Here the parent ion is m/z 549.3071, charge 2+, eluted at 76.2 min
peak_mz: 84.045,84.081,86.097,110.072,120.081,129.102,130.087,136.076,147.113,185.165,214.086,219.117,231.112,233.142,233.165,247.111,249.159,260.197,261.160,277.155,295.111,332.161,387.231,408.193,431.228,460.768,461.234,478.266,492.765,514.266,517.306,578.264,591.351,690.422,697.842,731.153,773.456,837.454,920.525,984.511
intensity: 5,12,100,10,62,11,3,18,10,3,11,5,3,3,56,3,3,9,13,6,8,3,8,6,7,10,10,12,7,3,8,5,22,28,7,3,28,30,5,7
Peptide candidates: {"LFM[Oxidation]VLW[Dioxidation]LK": "probable, 90%"}
Formula: C54H84N10O12S | Calculated mass: 1096.5991 Da | Error: +0.5 ppm | Explained intensity: 84% | Bonds covered: 7 of 7 | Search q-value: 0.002 | From protein: Chloride intracellular channel protein 1 (Clic1, Q9Z1Q5) | Protein positions: 30-37 | Taxon: Mus musculus | Observed mass: 1096.600 Da | Order not shown by the fragments: none
Peak annotations:
y1: 147.11
y2: 260.20
y3: 478.27
y4: 591.35
y5: 690.42
y6: 837.45
y7^2: 492.77
b2: 261.16
b3: 408.19
y1-H2O: 129.10
y1-NH3: 130.09
y3-NH3: 461.23
y6-CH4SO: 773.46
y7-CH4SO: 920.53
y7-CH4SO^2: 460.77
a2: 233.17
precursor-CH4SO^2: 517.31
int M[Oxidation]V-CO: 219.12
int M[Oxidation]V: 247.11
int FM[Oxidation]: 295.11
int LW[Dioxidation]: 332.16
int VLW[Dioxidation]: 431.23
int M[Oxidation]VLW[Dioxidation]: 578.26
K-NH3 immonium: 84.08
L/I immonium: 86.10
F immonium: 120.08

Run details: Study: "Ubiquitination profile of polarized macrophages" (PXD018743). Organism(s): Mus musculus. Recorded for this sample: material: macrophages; treatment: lipopolysaccharide; extract: K-ε-GG ubiquitin remnant peptide enrichment. Protease for the digest: trypsin. Instrument: Q Exactive, HCD.